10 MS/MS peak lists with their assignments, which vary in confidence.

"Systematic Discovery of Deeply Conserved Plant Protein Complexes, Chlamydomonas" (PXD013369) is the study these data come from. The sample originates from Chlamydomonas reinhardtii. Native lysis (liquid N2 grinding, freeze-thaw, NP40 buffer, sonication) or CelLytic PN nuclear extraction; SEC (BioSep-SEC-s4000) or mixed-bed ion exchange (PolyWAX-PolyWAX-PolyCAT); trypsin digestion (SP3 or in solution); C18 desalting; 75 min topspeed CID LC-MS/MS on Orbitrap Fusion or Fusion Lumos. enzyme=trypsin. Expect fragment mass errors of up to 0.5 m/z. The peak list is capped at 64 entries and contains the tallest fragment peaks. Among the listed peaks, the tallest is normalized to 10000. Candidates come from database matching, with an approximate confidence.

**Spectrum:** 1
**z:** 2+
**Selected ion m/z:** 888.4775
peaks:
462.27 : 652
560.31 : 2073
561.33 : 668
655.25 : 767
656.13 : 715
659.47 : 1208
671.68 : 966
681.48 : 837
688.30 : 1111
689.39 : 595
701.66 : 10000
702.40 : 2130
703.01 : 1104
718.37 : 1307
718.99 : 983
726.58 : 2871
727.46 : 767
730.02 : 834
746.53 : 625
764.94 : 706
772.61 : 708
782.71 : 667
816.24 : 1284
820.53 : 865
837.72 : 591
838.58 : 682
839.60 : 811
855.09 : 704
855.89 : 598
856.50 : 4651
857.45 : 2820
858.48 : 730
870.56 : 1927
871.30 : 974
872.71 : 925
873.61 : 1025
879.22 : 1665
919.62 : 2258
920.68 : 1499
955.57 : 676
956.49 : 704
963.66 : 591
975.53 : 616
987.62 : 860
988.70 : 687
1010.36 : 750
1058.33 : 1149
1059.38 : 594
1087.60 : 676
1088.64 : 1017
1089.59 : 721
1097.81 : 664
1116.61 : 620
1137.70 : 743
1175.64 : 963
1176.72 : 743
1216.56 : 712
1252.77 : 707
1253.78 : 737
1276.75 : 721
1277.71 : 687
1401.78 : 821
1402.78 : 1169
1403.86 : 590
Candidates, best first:
#1 KAIWTGYVPAPTNQTK picked at isotope +1 | 70%
#2 other | 30%
Peak labels: 856.50 is y8, 857.45 is y8 13C, 919.62 is b8, 879.22 is precursor-H2O 2+, 920.68 is b8 13C, 688.30 is y6, 1175.64 is y11, 820.53 is b7, 1176.72 is y11 13C, 1276.75 is y12, 1277.71 is y12 13C, 838.58 is y8-H2O, 955.57 is y9, 1087.60 is b10, 689.39 is y6 13C

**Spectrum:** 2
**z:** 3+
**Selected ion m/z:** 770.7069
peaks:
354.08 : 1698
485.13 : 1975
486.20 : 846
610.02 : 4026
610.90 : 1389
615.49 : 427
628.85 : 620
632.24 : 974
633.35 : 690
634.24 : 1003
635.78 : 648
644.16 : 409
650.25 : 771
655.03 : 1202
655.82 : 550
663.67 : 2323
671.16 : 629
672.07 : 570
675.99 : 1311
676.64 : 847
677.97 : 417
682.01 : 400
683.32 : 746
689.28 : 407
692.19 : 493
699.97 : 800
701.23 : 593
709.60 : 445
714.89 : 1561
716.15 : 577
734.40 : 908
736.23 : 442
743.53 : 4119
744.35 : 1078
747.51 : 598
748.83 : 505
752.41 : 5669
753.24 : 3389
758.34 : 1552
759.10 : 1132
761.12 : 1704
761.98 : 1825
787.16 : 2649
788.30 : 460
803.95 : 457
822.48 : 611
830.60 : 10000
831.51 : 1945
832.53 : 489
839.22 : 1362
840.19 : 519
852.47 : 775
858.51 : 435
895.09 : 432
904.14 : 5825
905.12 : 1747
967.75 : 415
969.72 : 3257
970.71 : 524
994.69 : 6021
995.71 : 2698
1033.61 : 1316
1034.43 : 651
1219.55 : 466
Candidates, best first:
#1 ENQMFSSGSANPDALELAATKK picked at isotope +1 | 90%
PTMs: none
Cleavages seen: 8 of 21
Peak labels: 830.60 is y17 2+, 904.14 is y18 2+, 743.53 is y15 2+, 969.72 is y19 2+, 787.16 is y16 2+, 485.13 is b4-H2O, 354.08 is b3-H2O, 714.89 is y14 2+, 1033.61 is y20 2+, 632.24 is b5-H2O, 734.40 is y15-H2O 2+, 650.25 is b5, 635.78 is y12 2+

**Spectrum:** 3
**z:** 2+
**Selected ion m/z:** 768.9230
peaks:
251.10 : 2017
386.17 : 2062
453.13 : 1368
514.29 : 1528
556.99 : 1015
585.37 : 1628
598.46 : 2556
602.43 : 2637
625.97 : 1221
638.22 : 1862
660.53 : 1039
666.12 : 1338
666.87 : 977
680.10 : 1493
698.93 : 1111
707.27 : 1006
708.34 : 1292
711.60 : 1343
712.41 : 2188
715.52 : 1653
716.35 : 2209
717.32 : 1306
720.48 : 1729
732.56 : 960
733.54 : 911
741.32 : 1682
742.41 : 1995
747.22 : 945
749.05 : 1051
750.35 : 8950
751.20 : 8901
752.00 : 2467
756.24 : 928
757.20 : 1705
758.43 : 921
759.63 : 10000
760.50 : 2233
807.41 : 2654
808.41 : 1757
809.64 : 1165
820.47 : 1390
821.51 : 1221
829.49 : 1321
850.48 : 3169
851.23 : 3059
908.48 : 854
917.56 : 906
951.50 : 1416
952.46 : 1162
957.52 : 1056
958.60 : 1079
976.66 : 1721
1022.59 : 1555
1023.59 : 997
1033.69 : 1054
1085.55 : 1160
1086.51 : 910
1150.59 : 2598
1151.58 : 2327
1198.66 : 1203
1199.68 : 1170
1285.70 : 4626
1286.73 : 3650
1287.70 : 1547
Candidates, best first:
#1 LHSLQQLMAGAPAAK picked at isotope +1 | 99%
PTMs: none
Cleavages seen: 9 of 14
Peak labels: 759.63 is precursor-H2O 2+, 1285.70 is y13, 1286.73 is y13 13C, 1150.59 is b11, 1151.58 is b11 13C, 716.35 is y8, 386.17 is y4, 251.10 is b2, 585.37 is y7, 1022.59 is b9, 514.29 is y6, 951.50 is b8, 820.47 is b7, 829.49 is y9, 717.32 is y8 13C, 1198.66 is y12, 1085.55 is y11, 957.52 is y10, 707.27 is b6, 1023.59 is b9 13C, 1086.51 is y11 13C

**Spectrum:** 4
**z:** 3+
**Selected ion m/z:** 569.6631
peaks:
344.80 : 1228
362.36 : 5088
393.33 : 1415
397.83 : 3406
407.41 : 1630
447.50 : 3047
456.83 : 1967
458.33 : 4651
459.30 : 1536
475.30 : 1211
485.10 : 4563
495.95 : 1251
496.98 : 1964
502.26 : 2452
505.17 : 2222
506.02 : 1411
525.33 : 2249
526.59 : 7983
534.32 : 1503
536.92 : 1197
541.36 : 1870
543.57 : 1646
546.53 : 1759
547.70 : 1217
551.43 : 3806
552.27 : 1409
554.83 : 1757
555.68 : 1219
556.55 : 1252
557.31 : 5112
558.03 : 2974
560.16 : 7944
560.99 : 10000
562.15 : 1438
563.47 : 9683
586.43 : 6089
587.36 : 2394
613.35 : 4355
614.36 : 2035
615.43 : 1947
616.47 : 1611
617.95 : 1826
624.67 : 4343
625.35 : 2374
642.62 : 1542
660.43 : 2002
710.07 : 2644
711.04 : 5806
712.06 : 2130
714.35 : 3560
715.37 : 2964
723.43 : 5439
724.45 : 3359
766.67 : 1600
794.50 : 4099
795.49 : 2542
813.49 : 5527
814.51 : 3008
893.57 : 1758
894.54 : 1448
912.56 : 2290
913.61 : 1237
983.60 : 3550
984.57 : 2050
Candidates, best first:
#1 ERETVVVVAHQAVLR picked at isotope +1 | 99%
PTMs: none
Cleavages seen: 12 of 14
Peak labels: 560.99 is b10 2+, 563.47 is precursor-H2O 3+, 526.59 is y14 3+, 586.43 is y5, 711.04 is y13 2+, 813.49 is b7, 723.43 is y6, 362.36 is y6 2+, 458.33 is y4, 794.50 is y7, 714.35 is b6, 983.60 is b9, 397.83 is y7 2+, 447.50 is y8 2+, 814.51 is b7 13C, 710.07 is b13 2+, 587.36 is y5 13C, 912.56 is b8, 984.57 is b9 13C, 660.43 is b12 2+, 456.83 is b8 2+, 496.98 is y9 2+, 546.53 is y10 2+, 893.57 is y8, 407.41 is b7 2+, 766.67 is b14 2+, 459.30 is y4 13C, 913.61 is b8 13C

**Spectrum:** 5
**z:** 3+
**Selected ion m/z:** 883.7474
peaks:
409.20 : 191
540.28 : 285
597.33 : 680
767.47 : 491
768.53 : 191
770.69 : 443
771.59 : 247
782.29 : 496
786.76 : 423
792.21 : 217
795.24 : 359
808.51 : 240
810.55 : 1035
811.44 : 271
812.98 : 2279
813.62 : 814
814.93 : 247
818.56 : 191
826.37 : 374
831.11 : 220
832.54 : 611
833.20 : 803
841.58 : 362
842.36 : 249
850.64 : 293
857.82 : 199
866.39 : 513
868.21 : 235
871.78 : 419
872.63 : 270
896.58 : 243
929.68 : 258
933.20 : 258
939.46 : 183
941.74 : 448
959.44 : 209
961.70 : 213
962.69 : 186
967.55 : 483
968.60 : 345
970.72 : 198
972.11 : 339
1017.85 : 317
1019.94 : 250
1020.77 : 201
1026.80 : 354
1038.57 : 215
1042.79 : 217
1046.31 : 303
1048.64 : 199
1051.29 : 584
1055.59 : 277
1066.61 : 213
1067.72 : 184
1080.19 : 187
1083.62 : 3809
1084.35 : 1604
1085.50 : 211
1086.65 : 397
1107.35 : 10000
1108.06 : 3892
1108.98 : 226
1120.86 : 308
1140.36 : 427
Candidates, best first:
#1 QHTYYSGTATVNQMVAEGLGMSFR picked at isotope +1 | 75%
#2 other | 25%
Peak labels: 597.33 is y5, 767.47 is y7, 967.55 is y9, 968.60 is y9 13C, 540.28 is y4, 896.58 is y8, 1066.61 is y10, 768.53 is y7 13C, 1067.72 is y10 13C

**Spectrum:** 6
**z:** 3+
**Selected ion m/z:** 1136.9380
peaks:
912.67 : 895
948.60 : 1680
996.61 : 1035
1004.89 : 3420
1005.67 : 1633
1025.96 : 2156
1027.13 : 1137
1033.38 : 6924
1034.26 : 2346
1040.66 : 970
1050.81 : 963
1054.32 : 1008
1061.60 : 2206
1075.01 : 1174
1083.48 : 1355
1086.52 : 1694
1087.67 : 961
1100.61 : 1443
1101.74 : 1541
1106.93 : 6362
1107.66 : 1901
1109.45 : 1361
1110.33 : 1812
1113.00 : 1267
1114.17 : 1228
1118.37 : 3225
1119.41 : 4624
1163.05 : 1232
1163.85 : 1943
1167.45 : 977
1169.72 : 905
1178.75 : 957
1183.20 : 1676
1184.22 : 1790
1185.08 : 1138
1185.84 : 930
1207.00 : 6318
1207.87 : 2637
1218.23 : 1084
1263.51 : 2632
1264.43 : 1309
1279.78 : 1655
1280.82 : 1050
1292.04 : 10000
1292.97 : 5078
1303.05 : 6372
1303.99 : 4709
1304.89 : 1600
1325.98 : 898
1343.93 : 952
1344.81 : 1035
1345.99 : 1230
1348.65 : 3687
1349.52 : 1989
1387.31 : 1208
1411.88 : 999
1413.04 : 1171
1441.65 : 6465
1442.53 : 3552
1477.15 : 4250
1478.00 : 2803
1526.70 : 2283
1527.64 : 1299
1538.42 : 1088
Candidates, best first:
#1 WAVVAGELGLSLFGLAQAEQAEGAALAQ(deam)HTGTLK | 30%
#2 WAVVAGELGLSLFGLAQ(deam)AEQAEGAALAQHTGTLK | 25%
#3 WAVVAGELGLSLFGLAQAEQ(deam)AEGAALAQHTGTLK | 25%
#4 WAVVAGELGLSLFGLAQAEQAEGAALAQHTGTLK picked at isotope +1 | 5%
The extra dalton could be deamidation or an isotope peak.
Peak labels (best match): 1292.04 is y26 2+, 1033.38 is y21 2+, 1441.65 is y29 2+, 1106.93 is y22 2+, 1207.00 is y24 2+, 1477.15 is y30 2+, 1348.65 is y27 2+, 1004.89 is y20 2+, 1163.85 is y23 2+, 1083.48 is b11, 996.61 is b10, 1040.66 is y10

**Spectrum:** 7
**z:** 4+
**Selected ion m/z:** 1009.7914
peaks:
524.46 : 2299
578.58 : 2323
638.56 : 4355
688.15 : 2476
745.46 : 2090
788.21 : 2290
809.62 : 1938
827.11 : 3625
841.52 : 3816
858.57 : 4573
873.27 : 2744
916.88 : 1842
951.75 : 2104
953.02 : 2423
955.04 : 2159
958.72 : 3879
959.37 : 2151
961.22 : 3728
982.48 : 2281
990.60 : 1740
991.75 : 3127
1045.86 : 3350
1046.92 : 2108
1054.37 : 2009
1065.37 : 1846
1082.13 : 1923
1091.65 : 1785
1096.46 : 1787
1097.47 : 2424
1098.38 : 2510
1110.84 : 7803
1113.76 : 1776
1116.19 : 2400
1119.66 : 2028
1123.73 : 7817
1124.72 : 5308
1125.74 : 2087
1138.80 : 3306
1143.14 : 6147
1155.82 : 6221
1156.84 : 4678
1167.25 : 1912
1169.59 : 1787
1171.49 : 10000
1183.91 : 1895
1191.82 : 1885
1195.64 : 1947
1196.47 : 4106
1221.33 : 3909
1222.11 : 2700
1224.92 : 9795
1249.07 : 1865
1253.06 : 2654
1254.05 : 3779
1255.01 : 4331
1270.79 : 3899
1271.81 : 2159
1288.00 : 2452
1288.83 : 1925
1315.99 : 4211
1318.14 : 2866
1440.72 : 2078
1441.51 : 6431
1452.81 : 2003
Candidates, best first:
#1 LLSTDPEAAKDVVLAEKPVIADDSSSLDPSLLEQLVTR picked at isotope +1 | 90%
PTMs: none
Cleavages seen: 11 of 37
Peak labels: 1155.82 is y10, 1156.84 is y10 13C, 858.57 is y7, 1196.47 is b23 2+, 1221.33 is b35 3+, 1270.79 is y11, 961.22 is b28 3+, 827.11 is b16 2+ or b24 3+, 1045.86 is b20 2+, 1138.80 is b22 2+, 1288.00 is b37 3+, 578.58 is y10 2+, 1271.81 is y11 13C, 745.46 is y6, 1440.72 is b28 2+, 1452.81 is b14, 1169.59 is y33 3+

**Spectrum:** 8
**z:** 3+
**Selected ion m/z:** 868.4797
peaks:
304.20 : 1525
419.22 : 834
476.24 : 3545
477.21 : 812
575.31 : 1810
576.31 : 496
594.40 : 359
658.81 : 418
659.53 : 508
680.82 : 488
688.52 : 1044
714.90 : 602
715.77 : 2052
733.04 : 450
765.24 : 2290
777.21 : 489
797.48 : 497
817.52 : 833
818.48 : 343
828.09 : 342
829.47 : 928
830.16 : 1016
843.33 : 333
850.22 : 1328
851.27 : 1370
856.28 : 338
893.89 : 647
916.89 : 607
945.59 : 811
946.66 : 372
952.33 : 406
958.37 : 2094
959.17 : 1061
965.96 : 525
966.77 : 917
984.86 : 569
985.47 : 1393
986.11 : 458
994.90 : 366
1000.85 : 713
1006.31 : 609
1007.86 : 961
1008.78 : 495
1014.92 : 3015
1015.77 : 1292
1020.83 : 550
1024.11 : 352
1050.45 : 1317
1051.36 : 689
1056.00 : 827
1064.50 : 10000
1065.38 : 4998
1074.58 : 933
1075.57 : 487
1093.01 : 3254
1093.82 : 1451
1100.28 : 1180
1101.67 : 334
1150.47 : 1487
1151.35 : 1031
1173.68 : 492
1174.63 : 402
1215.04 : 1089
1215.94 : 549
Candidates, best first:
#1 RQIPVPQGIDVLLVEQEIVGDER picked at isotope +1 | 95%
PTMs: none
Cleavages seen: 10 of 22
Peak labels: 1064.50 is b19 2+, 476.24 is y4, 1093.01 is b20 2+, 1014.92 is b18 2+, 765.24 is b14 2+, 958.37 is b17 2+, 715.77 is b13 2+, 575.31 is y5, 304.20 is y2, 688.52 is y6, 1074.58 is y9, 829.47 is b15 2+, 419.22 is y3, 817.52 is y7, 477.21 is y4 13C, 945.59 is y8, 1173.68 is y10, 1075.57 is y9 13C, 1174.63 is y10 13C, 946.66 is y8 13C, 594.40 is b5, 818.48 is y7 13C

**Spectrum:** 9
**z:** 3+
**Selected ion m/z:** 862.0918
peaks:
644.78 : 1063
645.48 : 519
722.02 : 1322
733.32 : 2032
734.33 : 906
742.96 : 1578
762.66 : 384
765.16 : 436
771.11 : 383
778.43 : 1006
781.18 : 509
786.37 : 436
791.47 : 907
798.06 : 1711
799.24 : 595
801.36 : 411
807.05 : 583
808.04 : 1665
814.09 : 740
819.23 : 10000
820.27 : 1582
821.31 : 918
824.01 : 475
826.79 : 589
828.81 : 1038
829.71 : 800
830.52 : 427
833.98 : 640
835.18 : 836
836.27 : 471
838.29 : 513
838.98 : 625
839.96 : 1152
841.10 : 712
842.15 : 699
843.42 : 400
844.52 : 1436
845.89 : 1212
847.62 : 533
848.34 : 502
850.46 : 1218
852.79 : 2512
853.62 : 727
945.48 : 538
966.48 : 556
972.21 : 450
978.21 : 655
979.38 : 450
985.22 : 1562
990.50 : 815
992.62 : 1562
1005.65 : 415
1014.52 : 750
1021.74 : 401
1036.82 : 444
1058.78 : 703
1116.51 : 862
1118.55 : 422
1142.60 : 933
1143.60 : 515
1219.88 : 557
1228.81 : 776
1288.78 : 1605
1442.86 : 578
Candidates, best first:
#1 KPQDNGSASEKPVQQQAGSAAAESAK | 90%
PTMs: none
Precursor error: +0.4 ppm
Cleavages seen: 9 of 25
Peak labels: 819.23 is y25 3+, 798.06 is b15 2+, 992.62 is y21-H2O 2+, 844.52 is y10-H2O, 722.02 is y15 2+, 850.46 is y17 2+, 1142.60 is b11, 791.47 is y9, 1116.51 is y23 2+, 990.50 is y11, 1014.52 is b10, 1058.78 is y22 2+, 1442.86 is y15, 1143.60 is b11 13C, 1118.55 is y12

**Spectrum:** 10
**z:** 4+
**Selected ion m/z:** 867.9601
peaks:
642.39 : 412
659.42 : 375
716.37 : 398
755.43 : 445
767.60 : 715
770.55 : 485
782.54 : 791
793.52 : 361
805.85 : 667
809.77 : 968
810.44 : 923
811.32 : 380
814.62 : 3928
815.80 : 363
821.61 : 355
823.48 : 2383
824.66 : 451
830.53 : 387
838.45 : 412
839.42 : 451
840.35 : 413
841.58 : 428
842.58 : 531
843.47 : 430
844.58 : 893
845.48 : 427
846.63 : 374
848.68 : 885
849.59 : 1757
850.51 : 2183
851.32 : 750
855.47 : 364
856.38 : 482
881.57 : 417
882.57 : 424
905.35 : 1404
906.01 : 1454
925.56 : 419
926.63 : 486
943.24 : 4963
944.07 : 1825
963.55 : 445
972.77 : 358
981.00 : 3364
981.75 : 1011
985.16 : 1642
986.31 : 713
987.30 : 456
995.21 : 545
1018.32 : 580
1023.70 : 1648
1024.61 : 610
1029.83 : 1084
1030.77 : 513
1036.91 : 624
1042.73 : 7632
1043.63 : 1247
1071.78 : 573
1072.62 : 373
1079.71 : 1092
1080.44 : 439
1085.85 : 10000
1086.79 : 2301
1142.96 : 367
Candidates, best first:
#1 DVEGQIIAVEDKISEVDSKLDSIDVELQRPK picked at isotope +1 | 80%
#2 other | 20%
Peak labels: 943.24 is b26 3+ or y25 3+, 981.00 is b27 3+ or y26 3+, 1023.70 is b28 3+ or y27 3+, 905.35 is y24 3+, 1029.83 is y18 2+, 848.68 is y22 3+, 770.55 is y6, 755.43 is b7, 925.56 is b9, 642.39 is b6